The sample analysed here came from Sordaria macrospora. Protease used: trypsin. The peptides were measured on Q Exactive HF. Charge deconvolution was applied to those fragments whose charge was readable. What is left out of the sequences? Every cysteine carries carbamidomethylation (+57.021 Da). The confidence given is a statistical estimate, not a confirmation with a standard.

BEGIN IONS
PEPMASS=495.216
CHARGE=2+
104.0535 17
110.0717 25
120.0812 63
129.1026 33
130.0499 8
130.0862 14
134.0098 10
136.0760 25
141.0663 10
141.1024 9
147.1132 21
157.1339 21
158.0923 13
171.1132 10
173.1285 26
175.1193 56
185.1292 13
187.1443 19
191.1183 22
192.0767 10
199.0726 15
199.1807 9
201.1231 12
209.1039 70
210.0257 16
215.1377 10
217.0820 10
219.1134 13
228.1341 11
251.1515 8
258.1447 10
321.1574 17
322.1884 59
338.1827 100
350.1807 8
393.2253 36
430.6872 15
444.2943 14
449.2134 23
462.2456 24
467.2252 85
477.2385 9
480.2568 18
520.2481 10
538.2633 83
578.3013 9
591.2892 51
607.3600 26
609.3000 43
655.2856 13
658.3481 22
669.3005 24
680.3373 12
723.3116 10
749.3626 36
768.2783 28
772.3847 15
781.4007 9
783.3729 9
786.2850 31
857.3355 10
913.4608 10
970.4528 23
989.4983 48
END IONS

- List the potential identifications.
  AHIASEACM [99%]

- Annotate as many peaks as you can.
  209.1039 b2, 322.1884 b3, 393.2253 b4, 480.2568 b5, 609.3000 b6, 680.3373 b7, 462.2456 b5-H2O, 591.2892 b6-H2O, 104.0535 imm. M, 110.0717 imm. H

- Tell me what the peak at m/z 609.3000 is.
  The peak at m/z 609.3000 is the ion b6, which here means the first 6 residues (AHIASE), charge 1+.

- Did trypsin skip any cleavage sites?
  No missed sites.

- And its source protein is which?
  Biotin carboxylase (SMACR_09567, A0A8S8ZG96), residues 581 to 589.